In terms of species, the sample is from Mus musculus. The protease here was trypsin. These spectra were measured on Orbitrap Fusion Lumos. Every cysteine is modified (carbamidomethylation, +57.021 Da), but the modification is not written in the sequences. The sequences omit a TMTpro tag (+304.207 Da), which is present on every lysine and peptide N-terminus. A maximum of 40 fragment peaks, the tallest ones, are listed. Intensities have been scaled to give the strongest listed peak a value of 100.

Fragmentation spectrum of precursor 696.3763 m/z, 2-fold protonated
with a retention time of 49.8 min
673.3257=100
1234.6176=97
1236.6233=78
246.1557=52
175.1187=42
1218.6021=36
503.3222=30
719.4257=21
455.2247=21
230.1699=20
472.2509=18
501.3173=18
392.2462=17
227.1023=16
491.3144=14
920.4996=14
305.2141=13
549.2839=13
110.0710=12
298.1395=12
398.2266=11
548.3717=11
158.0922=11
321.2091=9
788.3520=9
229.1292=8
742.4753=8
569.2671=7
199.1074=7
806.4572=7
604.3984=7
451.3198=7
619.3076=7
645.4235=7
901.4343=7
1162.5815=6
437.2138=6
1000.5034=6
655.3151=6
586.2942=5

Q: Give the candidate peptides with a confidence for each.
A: SVLDSNPEAR (0.99)

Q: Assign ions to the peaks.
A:
ion	m/z
y1-17	158.0922
y1	175.1187
int(PE-28)	199.1074
int(PE)	227.1023
y2-17	229.1292
y2	246.1557
int(PEA)	298.1395
tag ion	305.2141
b1	392.2462
y4-17	455.2247
y4	472.2509
b2	491.3144
y5-17	569.2671
y5	586.2942
b3	604.3984
y6-18	655.3151
y6	673.3257
b4	719.4257
y7	788.3520
b5	806.4572
y8	901.4343
b6	920.4996
y9	1000.5034

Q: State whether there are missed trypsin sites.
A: No missed cleavages.

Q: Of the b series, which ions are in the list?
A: b1, b2, b3, b4, b5 and b6.